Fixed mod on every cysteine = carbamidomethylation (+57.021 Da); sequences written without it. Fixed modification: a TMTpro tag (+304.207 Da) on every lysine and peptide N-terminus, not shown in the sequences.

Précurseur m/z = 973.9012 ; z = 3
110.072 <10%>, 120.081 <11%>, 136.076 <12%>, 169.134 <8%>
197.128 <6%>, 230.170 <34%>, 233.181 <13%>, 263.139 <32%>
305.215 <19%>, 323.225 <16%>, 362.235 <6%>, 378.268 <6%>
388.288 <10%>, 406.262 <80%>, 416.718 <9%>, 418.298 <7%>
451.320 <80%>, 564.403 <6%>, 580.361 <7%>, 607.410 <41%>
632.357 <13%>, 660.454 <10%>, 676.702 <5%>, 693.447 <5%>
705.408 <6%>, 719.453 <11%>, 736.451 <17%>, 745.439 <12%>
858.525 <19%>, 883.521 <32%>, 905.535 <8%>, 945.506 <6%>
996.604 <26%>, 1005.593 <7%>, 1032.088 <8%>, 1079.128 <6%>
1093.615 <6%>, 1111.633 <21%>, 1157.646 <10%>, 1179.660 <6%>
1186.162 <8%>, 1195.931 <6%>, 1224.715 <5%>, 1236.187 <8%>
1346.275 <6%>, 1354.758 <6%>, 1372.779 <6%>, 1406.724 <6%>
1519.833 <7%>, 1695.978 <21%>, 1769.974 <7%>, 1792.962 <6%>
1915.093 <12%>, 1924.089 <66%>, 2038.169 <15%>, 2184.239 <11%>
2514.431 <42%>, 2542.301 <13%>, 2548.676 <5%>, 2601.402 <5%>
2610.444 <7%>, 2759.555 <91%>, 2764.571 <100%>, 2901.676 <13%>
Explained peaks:
m/z 451.320: y1
m/z 607.410: y3
m/z 736.451: y4
m/z 883.521: y5
m/z 996.604: y6
m/z 1111.633: y7
m/z 1224.715: y8
m/z 1915.093: y11
m/z 2514.431: y16
m/z 406.262: b1
m/z 632.357: b3
m/z 745.439: b4
m/z 858.525: b5
m/z 1005.593: b6
m/z 719.453: b7²⁺
m/z 1695.978: b9
m/z 1924.089: b11
m/z 2184.239: b13
m/z 1093.615: y7-H2O
m/z 1079.128: y13-H2O²⁺
m/z 378.268: a1
m/z 120.081: immonium F
m/z 305.215: intact tag
Shortlist:
1. TPELIFKEEIDIFEGVK (near certain)
PTMs: only the fixed ones | Formula: C118[13C]21H222N22[15N]6O38 | Calculated mass: 2918.6826 Da | Error: -0.3 ppm | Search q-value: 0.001 | Protein: succinate--CoA ligase (GDP-forming) (SUCLG2, A0A9F2W941) | Protein positions: 185-201 | Taxon: Python bivittatus | Precursor neutral mass: 2918.682 Da

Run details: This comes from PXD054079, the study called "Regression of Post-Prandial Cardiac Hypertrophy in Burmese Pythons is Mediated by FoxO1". Sample: Python bivittatus. The study asks how post-prandial cardiac hypertrophy in Burmese pythons regresses during fasting after a meal. Python ventricular tissue from several feeding timepoints (2 pythons per timepoint, 2 preparations per ventricle) was profiled by TMT-based proteomics alongside transcriptomics, and FoxO1 function was tested in cultured cardiomyocytes treated with post-fed python plasma. Recorded for this sample: material: heart ventricle tissue; mixed: pooled feeding timepoints (TMT multiplex). The proteins had been digested by trypsin. The mass spectrometer was Q Exactive HF-X. Where isotope peaks gave a fragment's charge, it was converted to its singly charged m/z.